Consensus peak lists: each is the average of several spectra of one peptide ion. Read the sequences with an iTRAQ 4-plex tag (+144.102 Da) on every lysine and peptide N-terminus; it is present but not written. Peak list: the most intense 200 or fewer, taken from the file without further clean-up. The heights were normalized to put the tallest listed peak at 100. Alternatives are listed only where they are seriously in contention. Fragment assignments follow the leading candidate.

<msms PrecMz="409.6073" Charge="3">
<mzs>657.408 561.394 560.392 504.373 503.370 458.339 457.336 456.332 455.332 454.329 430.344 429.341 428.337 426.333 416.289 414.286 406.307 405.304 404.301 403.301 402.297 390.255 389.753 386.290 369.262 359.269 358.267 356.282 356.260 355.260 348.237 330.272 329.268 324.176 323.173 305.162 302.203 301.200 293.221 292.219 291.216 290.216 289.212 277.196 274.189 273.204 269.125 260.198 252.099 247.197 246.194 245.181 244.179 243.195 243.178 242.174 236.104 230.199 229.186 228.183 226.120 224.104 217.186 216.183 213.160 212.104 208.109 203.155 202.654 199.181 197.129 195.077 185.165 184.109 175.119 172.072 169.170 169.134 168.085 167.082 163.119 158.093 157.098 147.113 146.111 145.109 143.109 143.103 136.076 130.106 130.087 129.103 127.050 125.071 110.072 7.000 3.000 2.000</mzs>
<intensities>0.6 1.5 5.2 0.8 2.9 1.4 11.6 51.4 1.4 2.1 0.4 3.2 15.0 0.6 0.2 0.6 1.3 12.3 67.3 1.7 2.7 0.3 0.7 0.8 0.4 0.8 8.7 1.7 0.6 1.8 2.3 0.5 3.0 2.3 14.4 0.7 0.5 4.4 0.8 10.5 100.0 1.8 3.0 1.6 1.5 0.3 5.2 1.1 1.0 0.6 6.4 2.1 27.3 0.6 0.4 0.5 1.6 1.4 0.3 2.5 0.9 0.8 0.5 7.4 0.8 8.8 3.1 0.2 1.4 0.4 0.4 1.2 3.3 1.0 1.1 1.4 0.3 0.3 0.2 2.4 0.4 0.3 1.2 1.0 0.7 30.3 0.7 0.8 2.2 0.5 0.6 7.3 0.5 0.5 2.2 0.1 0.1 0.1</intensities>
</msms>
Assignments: 291.216 -> y1 +K; 404.301 -> y2 +I; 202.654 -> y2^2; 503.370 -> y3 +V; 560.392 -> y4 +G; 244.179 -> b1 +V; 456.332 -> b3 +LV; 273.204 -> y1-18; 274.189 -> y1-17; 386.290 -> y2-18; 657.408 -> y5-17; 216.183 -> a1; 329.268 -> a2; 428.337 -> a3; 129.103 -> internal-GV-28; 157.098 -> internal-GV; 169.134 -> internal-VP-28; 172.072 -> internal-NG; 184.109 -> internal-PN-28; 185.165 -> internal-LV-28; 197.129 -> internal-VP; 212.104 -> internal-PN; 213.160 -> internal-LV; 269.125 -> internal-PNG; 145.109 -> tag ion; 130.106 -> internal-GV-28 13C; 146.111 -> tag ion 13C; 203.155 -> y2^2 13C; 217.186 -> a1 13C; 245.181 -> b1 13C; 292.219 -> y1 13C; 293.221 -> y1 13C2; 330.272 -> a2 13C; 405.304 -> y2 13C; 406.307 -> y2 13C2; 429.341 -> a3 13C; 430.344 -> a3 13C2; 457.336 -> b3 13C; 458.339 -> b3 13C2; 504.373 -> y3 13C; 561.394 -> y4 13C
Suggested sequence: VLVPNGVIK
Estimated confidence: 99%
PTMs: only the fixed ones | Formula: C52[13C]6H103N13[15N]2O13 | Share of listed intensity explained: 81% | Backbone bonds with an ion: 6 of 8 | Order taken from the database: L2-V3, P4-N5

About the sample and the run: The sample material stems from Plasmodium falciparum. MS2 fragmentation method: HCD.